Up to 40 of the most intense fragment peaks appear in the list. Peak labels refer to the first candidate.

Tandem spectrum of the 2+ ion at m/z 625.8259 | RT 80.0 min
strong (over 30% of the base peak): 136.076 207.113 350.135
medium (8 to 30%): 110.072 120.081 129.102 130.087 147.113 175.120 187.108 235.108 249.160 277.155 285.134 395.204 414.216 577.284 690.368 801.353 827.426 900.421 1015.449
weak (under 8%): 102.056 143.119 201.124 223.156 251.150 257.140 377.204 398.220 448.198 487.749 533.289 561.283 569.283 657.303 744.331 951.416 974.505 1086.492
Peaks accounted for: 102.056: immonium E, 110.072: immonium H, 120.081: immonium F, 129.102: y1-H2O, 130.087: y1-NH3, 136.076: immonium Y, 147.113: y1, 223.156: int HI-CO, 249.160: a2, 251.150: int HI, 257.140: int FH-CO, 277.155: b2, 285.134: int FH, 377.204: y3, 398.220: int FHI, 414.216: y7²⁺, 448.198: int YFH, 487.749: y8²⁺, 533.289: a4, 561.283: b4, 569.283: y9²⁺, 577.284: y5, 690.368: y6, 827.426: y7
ID: LYFHIAETEK
ID confidence: 99%
Mods: none; Calculated monoisotopic mass: 1249.6343 Da; Matched intensity: 59%; Cleavages seen: 7 of 9; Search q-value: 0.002; Precursor neutral mass: 1249.637 Da; Termini: one end was not made by the enzyme; Stretches of unproven order: A6-E7, T8-E9

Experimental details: The study's record names Caenorhabditis elegans and Homo sapiens. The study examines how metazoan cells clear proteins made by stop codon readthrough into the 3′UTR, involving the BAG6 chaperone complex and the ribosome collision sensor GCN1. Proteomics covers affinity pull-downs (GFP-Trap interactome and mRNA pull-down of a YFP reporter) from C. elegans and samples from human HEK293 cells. Digestion: trypsin. MS/MS on Q Exactive HF, fragmentation by HCD.